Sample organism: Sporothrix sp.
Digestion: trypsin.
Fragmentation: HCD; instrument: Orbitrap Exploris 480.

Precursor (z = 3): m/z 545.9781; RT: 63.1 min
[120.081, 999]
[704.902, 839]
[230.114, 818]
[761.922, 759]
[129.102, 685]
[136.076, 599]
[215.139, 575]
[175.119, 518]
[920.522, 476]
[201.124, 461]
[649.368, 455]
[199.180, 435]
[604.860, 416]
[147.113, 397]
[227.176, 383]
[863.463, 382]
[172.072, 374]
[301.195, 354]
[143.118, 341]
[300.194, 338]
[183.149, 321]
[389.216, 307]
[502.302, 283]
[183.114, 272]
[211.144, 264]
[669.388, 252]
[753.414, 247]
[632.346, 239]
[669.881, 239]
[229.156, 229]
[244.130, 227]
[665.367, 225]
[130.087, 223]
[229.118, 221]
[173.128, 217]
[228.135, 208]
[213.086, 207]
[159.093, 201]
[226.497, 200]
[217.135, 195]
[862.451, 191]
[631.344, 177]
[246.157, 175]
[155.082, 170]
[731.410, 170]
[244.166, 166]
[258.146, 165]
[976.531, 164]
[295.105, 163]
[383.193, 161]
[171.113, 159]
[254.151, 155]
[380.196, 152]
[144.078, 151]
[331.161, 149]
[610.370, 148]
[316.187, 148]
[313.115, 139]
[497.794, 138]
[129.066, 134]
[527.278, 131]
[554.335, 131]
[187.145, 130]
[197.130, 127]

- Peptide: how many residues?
  Residues: 14.

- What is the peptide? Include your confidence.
  INAETIVERPPQLR
Conf.: 99%
Other possibilities: n/a

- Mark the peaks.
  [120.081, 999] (unknown)
[704.902, 839] (y12^2)
[230.114, 818] (unknown)
[761.922, 759] (y13^2)
[129.102, 685] (unknown)
[136.076, 599] (unknown)
[215.139, 575] (unknown)
[175.119, 518] (y1)
[920.522, 476] (unknown)
[201.124, 461] (unknown)
[649.368, 455] (unknown)
[199.180, 435] (unknown)
[604.860, 416] (y10^2)
[147.113, 397] (unknown)
[227.176, 383] (unknown)
[863.463, 382] (unknown)
[172.072, 374] (unknown)
[301.195, 354] (unknown)
[143.118, 341] (unknown)
[300.194, 338] (unknown)
[183.149, 321] (unknown)
[389.216, 307] (unknown)
[502.302, 283] (unknown)
[183.114, 272] (unknown)
[211.144, 264] (unknown)
[669.388, 252] (y11^2)
[753.414, 247] (y13-NH3^2)
[632.346, 239] (unknown)
[669.881, 239] (unknown)
[229.156, 229] (unknown)
[244.130, 227] (unknown)
[665.367, 225] (unknown)
[130.087, 223] (unknown)
[229.118, 221] (unknown)
[173.128, 217] (unknown)
[228.135, 208] (b2)
[213.086, 207] (unknown)
[159.093, 201] (unknown)
[226.497, 200] (unknown)
[217.135, 195] (unknown)
[862.451, 191] (unknown)
[631.344, 177] (unknown)
[246.157, 175] (unknown)
[155.082, 170] (unknown)
[731.410, 170] (b13^2)
[244.166, 166] (unknown)
[258.146, 165] (unknown)
[976.531, 164] (unknown)
[295.105, 163] (unknown)
[383.193, 161] (unknown)
[171.113, 159] (unknown)
[254.151, 155] (unknown)
[380.196, 152] (unknown)
[144.078, 151] (unknown)
[331.161, 149] (unknown)
[610.370, 148] (y5)
[316.187, 148] (unknown)
[313.115, 139] (unknown)
[497.794, 138] (y8^2)
[129.066, 134] (unknown)
[527.278, 131] (unknown)
[554.335, 131] (y9^2)
[187.145, 130] (unknown)
[197.130, 127] (unknown)

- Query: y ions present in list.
  y1, y5, y8, y9, y10, y11, y12 and y13.

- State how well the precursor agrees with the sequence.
  The error is +1.3 ppm relative to the theoretical m/z of 545.9774.

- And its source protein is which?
  ATP-dependent DNA helicase Hrp3 (hrp3, A0ABP0BST5, Sporothrix eucalyptigena), residues 1226 to 1239 (not unique: other genes encoding it, 1).